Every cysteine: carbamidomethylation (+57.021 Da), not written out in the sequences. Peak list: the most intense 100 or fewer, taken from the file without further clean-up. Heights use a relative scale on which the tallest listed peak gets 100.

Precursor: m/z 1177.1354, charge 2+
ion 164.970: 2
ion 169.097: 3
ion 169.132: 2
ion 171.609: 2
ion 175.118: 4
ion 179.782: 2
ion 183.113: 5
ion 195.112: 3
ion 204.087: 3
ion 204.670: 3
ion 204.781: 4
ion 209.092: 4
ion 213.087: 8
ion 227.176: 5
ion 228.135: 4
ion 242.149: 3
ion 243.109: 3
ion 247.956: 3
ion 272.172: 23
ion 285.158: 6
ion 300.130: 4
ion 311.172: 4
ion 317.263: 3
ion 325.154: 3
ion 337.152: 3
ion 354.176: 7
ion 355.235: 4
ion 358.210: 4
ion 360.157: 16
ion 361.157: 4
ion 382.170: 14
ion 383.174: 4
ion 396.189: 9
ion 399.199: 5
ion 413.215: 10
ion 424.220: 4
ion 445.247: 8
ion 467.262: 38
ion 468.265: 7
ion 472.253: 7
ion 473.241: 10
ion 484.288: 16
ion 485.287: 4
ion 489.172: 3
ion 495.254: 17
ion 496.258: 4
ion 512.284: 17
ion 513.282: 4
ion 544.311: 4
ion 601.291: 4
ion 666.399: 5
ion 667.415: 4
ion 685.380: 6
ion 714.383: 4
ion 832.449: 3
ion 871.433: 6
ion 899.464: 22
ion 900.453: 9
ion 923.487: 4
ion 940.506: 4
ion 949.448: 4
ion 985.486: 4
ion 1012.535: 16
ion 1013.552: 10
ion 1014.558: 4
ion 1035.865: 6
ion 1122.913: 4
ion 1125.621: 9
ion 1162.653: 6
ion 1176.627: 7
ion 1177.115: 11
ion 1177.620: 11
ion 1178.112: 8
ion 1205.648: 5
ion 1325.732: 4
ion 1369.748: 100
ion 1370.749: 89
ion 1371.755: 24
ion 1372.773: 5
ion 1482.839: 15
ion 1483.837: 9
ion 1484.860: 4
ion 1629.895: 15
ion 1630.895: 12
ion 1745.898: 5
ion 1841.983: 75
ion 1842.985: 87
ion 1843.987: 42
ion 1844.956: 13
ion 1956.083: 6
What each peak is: y1+ (175.12) | internal PD (213.09) | internal LL (227.18) | b3+ (228.14) | internal QI (242.15) | internal AGN (243.11) | y2+ (272.17) | b4+ (285.16) | internal GAGN (300.13) | internal FLP (358.21) | internal PDF (360.16) | internal PDF 13C (361.16) | b5-NH3+ (382.17) | b5-NH3+ 13C (383.17) | b5+ (399.20) | y4+ (472.25) | internal LPDF (473.24) | a6+ (484.29) | a6+ 13C (485.29) | b6-NH3+ (495.25) | b6-NH3+ 13C (496.26) | b6+ (512.28) | y5+ (601.29) | y12++ (685.38) | y6+ (714.38) | b9+ (871.43) | y8+ (899.46) | y9+ (1012.54) | y10+ (1125.62) | y12+ (1369.75) | y12+ 13C (1370.75) | y12+ 13C2 (1371.76) | y13+ (1482.84) | y13+ 13C (1483.84) | y14+ (1629.90) | y14+ 13C (1630.90) | y16+ (1841.98) | y16+ 13C (1842.99) | y16+ 13C2 (1843.99)
Assignment: VGAGNLPDFLPFLLGQIEAEPR
Assignment confidence: secure
Elemental formula: C109H169N27O31 | Calculated mass: 2352.2478 Da | Precursor mass error: +3.6 ppm | Matched intensity: 71% | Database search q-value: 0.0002 | Stretches of unproven order: V1-A3, P7-D8, P11-F12, G15-Q16, A19-E20

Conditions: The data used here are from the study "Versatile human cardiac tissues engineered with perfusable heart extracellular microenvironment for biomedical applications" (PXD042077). Source species: Sus scrofa domesticus. Decellularized porcine heart extracellular matrix (HEM) hydrogel, used as a scaffold for engineered human cardiac tissues, was profiled by bottom-up proteomics. The design tests reproducibility across production batches from one donor (A#1–A#3) and across different donor hearts (A, B, C). Experimental condition: material: decellularized heart extracellular matrix hydrogel. Digestion of the proteins employed trypsin. Which instrument and fragmentation? Q Exactive HF and HCD.